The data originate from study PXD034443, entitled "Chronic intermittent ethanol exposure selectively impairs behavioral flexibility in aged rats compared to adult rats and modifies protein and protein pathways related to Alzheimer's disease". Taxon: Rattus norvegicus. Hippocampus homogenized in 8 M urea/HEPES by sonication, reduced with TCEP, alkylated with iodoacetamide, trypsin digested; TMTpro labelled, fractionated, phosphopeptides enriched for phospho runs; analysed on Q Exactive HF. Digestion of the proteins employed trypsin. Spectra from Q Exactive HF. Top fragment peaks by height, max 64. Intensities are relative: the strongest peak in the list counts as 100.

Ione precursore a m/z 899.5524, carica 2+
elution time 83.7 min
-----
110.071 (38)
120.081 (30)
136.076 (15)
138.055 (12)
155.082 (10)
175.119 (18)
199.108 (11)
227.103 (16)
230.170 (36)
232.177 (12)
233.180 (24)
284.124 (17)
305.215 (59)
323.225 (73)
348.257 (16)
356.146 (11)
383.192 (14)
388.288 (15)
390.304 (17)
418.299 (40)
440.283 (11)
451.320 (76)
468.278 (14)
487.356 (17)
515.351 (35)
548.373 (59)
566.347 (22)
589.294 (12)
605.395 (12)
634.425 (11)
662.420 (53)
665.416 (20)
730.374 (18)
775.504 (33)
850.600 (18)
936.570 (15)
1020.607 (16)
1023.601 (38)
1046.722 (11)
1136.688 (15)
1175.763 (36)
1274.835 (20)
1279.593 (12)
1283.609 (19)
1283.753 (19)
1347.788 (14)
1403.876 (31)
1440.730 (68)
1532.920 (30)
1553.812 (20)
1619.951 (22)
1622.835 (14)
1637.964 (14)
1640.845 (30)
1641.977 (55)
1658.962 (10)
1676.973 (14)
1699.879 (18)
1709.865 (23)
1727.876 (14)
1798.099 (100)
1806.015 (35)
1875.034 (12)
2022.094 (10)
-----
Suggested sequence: [+304.2071]-PIFISGTIVDK[+304.2071]
Posterior probability: 99%
Other candidates: -
Modifications: a TMTpro tag on the N-terminus and a TMTpro tag on K11 | Molecular formula: C72[13C]14H142N14[15N]4O22 | Calculated monoisotopic mass: 1797.0897 Da | Share of listed intensity explained: 35% | Cleavages seen: 8 of 10 | Protein: Methionine synthase (Mtr, Q9Z2Q4) | Protein positions: 209-219 | Species: Rattus norvegicus | Measured neutral mass: 1797.090 Da | Order taken from the database: P1-I2, G6-T7
Assigned peaks: 120.081: Imm-F; 305.215: cleaved tag; 451.320: y1; 487.356: a2; 515.351: b2; 566.347: y2; 634.425: a3; 662.420: b3; 665.416: y3; 775.504: b4; 936.570: y6; 1020.607: b7; 1023.601: y7; 1136.688: y8; 1283.753: y9; 1347.788: b10; 1798.099: prec